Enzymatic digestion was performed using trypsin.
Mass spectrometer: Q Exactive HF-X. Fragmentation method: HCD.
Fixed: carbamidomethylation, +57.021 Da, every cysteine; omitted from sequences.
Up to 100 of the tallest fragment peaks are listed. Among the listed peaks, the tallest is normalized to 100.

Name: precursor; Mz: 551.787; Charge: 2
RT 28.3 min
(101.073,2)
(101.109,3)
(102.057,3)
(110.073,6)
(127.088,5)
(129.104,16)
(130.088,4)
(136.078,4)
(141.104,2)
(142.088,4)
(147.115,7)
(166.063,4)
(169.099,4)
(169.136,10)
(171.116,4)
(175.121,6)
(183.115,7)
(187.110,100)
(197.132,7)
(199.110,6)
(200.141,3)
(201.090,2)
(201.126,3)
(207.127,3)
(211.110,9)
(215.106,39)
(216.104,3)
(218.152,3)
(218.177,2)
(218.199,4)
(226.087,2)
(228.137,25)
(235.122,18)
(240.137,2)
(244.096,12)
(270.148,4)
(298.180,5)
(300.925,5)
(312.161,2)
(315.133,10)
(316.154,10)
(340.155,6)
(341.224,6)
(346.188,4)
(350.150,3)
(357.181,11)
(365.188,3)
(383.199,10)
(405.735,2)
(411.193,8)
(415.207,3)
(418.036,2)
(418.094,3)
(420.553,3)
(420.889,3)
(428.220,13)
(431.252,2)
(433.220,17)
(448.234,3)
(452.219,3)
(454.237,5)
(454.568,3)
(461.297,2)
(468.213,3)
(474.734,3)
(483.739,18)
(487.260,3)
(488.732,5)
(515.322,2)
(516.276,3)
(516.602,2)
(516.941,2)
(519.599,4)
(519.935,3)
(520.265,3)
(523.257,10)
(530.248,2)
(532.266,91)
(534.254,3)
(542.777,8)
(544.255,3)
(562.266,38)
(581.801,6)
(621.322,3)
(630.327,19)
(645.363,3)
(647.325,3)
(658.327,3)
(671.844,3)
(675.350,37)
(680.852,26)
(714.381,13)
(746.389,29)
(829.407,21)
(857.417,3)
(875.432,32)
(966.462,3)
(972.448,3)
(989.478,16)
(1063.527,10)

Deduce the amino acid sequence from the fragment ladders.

Neutral precursor mass: 1101.559 Da, from m/z 551.787 at charge 2+.

y ladder as read from the C-terminus, with water plus a proton (19.018) as the base:
y1 175.121: +156.103 = R
y3 346.188: +171.067 = a gap (could be G + N, in either order)
y4 433.220: +87.032 = S
y5 562.266: +129.046 = E
y6 675.350: +113.084 = L/I
y7 746.389: +71.039 = A
y8 875.432: +129.043 = E
y9 989.478: +114.046 = N
What remains between the final y ion and the whole peptide (MH+)? 113.09 = L/I

For the b series, read from the N-terminus and start from a proton (1.007):
b2 228.137: +227.130 = a gap (could be A + R, or L/I + N, or Q + V, in either order)
b3 357.181: +129.044 = E
b4 428.220: +71.039 = A

Combined: LNEALES{171.067}R. These steps give only the mass of each gap. Read L as L or I.

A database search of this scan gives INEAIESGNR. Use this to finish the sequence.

GN weighs 171.064, for the gap of 171.067.
The peptide's calculated mass is 1101.541 Da.

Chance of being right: 99%
Interpreted peaks:
562.266: y5
675.350: y6
875.432: y8
746.389: y7
228.137: b2
433.220: y4
989.478: y9
428.220: b4
357.181: b3
315.133: internal NEA
211.110: b2-NH3
542.777: precursor-H2O²⁺
411.193: b4-NH3
340.155: b3-NH3
175.121: y1
346.188: y3
544.255: y5-H2O
200.141: a2
415.207: y4-H2O
365.188: y7-NH3²⁺
857.417: y8-H2O
102.057: E immonium
658.327: y6-NH3
972.448: y9-NH3